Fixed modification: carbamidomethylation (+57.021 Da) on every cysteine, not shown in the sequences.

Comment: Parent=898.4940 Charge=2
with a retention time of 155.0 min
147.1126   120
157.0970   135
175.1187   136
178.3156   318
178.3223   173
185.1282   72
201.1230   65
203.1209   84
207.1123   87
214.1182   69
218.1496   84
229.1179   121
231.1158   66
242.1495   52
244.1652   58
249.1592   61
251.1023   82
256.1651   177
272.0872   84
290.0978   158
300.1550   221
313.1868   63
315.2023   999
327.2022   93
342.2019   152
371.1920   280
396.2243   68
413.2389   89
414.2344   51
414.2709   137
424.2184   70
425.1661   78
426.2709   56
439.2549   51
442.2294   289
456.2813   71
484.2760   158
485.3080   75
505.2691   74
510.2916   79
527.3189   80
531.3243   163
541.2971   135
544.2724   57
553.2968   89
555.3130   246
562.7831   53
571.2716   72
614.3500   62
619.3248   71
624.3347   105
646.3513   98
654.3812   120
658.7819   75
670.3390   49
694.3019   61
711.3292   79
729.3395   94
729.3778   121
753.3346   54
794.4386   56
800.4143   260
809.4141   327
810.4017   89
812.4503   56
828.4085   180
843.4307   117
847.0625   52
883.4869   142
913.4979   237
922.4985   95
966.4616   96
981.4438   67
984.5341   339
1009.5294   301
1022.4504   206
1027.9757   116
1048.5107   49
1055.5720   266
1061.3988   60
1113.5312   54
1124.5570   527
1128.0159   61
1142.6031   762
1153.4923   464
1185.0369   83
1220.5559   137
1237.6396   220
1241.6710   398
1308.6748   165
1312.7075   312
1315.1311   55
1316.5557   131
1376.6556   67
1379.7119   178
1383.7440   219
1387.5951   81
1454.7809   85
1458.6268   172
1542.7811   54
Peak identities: y1 = 147.1126, a2 = 201.1230, int AAA = 214.1182, y2 = 218.1496, b2 = 229.1179, int AAV = 242.1495, int IAA = 256.1651, int DIA = 300.1550, int AAAV = 313.1868, y3 = 315.2023, int IAAA = 327.2022, b3 = 342.2019, int DIAA = 371.1920, b4 = 413.2389, y4 = 414.2709, a5 = 456.2813, b5 = 484.2760, y5 = 485.3080, a6 = 527.3189, b6 = 555.3130, y6 = 614.3500, b7 = 654.3812, y7 = 729.3778, b9-H2O = 794.4386, y8 = 800.4143, b9 = 812.4503, b10 = 883.4869, y9 = 913.4979, y10 = 984.5341, y11 = 1055.5720, y12 = 1142.6031, y13 = 1241.6710, y14 = 1312.7075, y15 = 1383.7440, y16 = 1454.7809
Proposed peptides:
  LDIAAAVSAALADEAVPAK - very strong
Mods: none | Chemical formula: C79H134N20O27 | Calculated monoisotopic mass: 1794.9727 Da | Precursor mass error: +0.4 ppm | Explained intensity: 47% | Precursor neutral mass: 1794.973 Da | Residues whose order the peaks leave open: L1-D2

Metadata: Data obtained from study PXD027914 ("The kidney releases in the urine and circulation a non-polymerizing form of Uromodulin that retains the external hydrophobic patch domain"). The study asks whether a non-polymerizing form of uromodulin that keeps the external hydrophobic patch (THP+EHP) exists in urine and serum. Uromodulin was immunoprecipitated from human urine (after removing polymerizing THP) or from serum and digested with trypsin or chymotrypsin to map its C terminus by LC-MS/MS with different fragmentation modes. Sample conditions: organism: Homo sapiens; method: Orbitrap Fusion Lumos, trypsin digest, EThcD. The digest was prepared with trypsin. Precursors were fragmented using HCD.